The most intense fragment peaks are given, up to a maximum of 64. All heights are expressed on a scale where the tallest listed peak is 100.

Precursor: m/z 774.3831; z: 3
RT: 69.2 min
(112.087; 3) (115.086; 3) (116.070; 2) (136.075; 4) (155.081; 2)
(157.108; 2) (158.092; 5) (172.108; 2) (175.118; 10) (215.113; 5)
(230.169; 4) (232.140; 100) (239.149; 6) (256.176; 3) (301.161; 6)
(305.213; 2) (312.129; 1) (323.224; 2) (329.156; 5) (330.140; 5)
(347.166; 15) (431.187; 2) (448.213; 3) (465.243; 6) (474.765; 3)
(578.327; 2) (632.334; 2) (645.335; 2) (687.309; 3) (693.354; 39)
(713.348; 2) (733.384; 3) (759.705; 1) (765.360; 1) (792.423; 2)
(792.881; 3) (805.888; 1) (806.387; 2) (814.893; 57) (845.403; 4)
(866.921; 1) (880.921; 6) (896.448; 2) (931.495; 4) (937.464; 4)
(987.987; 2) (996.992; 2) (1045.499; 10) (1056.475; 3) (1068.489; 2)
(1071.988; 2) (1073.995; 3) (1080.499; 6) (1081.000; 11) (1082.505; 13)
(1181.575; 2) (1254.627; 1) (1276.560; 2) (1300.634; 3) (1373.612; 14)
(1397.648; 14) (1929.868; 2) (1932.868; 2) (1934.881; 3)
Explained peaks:
* 175.12 = y1
* 232.14 = y2
* 347.17 = y3
* 448.21 = y4
* 632.33 = y6
* 733.38 = y7
* 896.45 = y8
* 1056.48 = y9
* 1276.56 = y11
* 1373.61 = y12
* 687.31 = y12++
* 765.36 = y13++
* 814.89 = y14++
* 465.24 = b1
* 578.33 = b2
* 693.35 = b3
* 792.42 = b4
* 474.77 = b5++
* 713.35 = b9++
* 845.40 = b11++
* 880.92 = b12++
* 937.46 = b13++
* 987.99 = b14++
* 1045.50 = b15++
* 157.11 = y1-H2O
* 158.09 = y1-NH3
* 215.11 = y2-NH3
* 329.16 = y3-H2O
* 330.14 = y3-NH3
* 431.19 = y4-NH3
* 805.89 = y14-H2O++
* 806.39 = y14-NH3++
* 931.50 = b5-NH3
* 155.08 = internal-PG
* 256.18 = internal-VR
* 112.09 = immonium R-NH3
* 136.08 = immonium Y
* 305.21 = intact tag
Shortlist:
* (tmtpro)-C(cam)IDVRPGYC(cam)YTALTN(deam)GR (prob. 99%)
Modifications: a TMTpro tag on the N-terminus, carbamidomethylation on C1, carbamidomethylation on C9 and deamidation on N15
Formula: C93[13C]7H158N26[15N]2O31S2
Precursor mass error: +0.4 ppm
Backbone bonds with an ion: 15 of 16
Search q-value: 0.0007
Protein: Fibrillin-1 (FBN1, P35555)
Location: 328-344
Organism: Homo sapiens

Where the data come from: The sample under study is from Homo sapiens. The protease here was trypsin. These are HCD spectra acquired on Orbitrap Exploris 480.